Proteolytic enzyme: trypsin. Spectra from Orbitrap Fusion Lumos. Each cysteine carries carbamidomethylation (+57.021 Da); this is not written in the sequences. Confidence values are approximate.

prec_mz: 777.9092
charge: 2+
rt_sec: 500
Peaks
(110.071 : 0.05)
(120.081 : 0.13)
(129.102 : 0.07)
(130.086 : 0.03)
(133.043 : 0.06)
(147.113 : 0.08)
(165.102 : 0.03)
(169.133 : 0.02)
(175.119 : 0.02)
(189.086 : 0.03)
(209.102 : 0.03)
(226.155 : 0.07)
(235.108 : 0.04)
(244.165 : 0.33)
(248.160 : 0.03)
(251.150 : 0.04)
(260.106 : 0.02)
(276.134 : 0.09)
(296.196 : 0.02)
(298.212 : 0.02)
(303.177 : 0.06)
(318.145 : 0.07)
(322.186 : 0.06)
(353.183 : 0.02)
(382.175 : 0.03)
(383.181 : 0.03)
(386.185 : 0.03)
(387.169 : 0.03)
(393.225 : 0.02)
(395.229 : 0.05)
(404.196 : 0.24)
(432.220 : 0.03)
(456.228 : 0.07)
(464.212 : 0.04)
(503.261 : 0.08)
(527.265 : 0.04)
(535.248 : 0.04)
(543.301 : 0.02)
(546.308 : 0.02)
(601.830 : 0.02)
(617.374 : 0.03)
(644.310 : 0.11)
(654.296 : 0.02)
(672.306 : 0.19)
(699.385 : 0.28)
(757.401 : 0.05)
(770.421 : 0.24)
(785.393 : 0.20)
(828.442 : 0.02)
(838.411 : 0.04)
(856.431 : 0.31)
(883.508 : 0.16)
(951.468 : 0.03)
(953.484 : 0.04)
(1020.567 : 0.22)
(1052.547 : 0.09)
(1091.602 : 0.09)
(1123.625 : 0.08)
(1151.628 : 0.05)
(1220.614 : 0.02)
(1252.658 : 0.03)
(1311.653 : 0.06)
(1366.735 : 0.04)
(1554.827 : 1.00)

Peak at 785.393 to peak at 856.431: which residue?
The two peaks differ by 71.038; this matches alanine (A), residue mass 71.037.

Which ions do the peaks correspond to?
147.11 -> y1+ +K, 244.17 -> y2+ +P, 404.20 -> y3+ +C, 503.26 -> y4+ +V, 699.39 -> y6+ +PV, 770.42 -> y7+ +A, 883.51 -> y8+ +L, 1020.57 -> y9+ +H, 1091.60 -> y10+ +A, 546.31 -> y10++, 1366.74 -> y12+ +FQ, 189.09 -> b2+ +ST, 464.21 -> b4+ +FQ, 535.25 -> b5+ +A, 672.31 -> b6+ +H, 785.39 -> b7+ +L, 856.43 -> b8+ +A, 953.48 -> b9+ +P, 1052.55 -> b10+ +V, 1151.63 -> b11+ +V, 1311.65 -> b12+ +C, 129.10 -> y1-H2O+, 130.09 -> y1-NH3+, 226.16 -> y2-H2O+, 386.19 -> y3-H2O+, 387.17 -> y3-NH3+, 601.83 -> y11-NH3++, 318.15 -> b3-H2O+, 654.30 -> b6-H2O+, 838.41 -> b8-H2O+, 644.31 -> a6+, 757.40 -> a7+, 1123.63 -> a11+, 209.10 -> int(AH), 251.15 -> int(HL), 260.11 -> int(VC), 276.13 -> int(FQ), 296.20 -> int(PVV), 322.19 -> int(AHL), 393.23 -> int(AHLA), 456.23 -> int(PVVC), 110.07 -> imm. H, 120.08 -> imm. F, 133.04 -> imm. C(cam)

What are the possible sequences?
STFQAHLAPVVCPK
Posterior probability: 99%

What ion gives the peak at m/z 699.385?
The ion at m/z 699.385 is y6+, corresponding to the last 6 residues (PVVCPK), charge 1+.

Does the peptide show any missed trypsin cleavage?
Zero.

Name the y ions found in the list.
y1, y2, y3, y4, y6, y7, y8, y9, y10 and y12.